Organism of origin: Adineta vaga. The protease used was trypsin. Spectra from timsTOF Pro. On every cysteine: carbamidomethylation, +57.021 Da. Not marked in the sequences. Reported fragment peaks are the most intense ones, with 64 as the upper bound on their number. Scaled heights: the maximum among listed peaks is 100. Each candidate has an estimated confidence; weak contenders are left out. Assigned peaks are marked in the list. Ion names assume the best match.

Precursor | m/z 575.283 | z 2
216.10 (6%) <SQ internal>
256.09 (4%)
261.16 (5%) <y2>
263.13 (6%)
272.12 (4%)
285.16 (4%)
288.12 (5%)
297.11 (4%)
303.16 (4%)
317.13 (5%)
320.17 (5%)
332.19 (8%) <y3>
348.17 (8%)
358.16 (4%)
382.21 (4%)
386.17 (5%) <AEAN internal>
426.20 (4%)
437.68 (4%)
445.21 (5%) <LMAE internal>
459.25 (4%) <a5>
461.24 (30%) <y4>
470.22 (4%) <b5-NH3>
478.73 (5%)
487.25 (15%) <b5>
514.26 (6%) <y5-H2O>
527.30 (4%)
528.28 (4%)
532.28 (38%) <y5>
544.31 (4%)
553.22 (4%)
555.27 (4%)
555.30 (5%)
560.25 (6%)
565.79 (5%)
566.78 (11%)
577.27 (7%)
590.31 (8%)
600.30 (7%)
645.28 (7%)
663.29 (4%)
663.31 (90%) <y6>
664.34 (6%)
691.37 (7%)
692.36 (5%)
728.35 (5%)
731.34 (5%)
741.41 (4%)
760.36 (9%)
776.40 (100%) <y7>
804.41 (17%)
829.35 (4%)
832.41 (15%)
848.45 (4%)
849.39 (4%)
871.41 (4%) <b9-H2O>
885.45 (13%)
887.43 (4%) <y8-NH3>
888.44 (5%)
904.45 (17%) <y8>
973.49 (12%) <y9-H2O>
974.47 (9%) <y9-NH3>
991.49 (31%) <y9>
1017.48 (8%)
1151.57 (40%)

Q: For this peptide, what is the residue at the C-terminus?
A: K, that is, lysine.

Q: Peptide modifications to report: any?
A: None to report.

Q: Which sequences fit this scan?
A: SASQLMAEANK (99%)

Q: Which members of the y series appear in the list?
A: y2, y3, y4, y5, y6, y7, y8 and y9.

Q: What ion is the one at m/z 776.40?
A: It is y7 at m/z 776.40: the last 7 residues (LMAEANK), charge 1+.

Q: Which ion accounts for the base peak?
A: Identity of m/z 776.40: y7 - the last 7 residues (LMAEANK), charge 1+.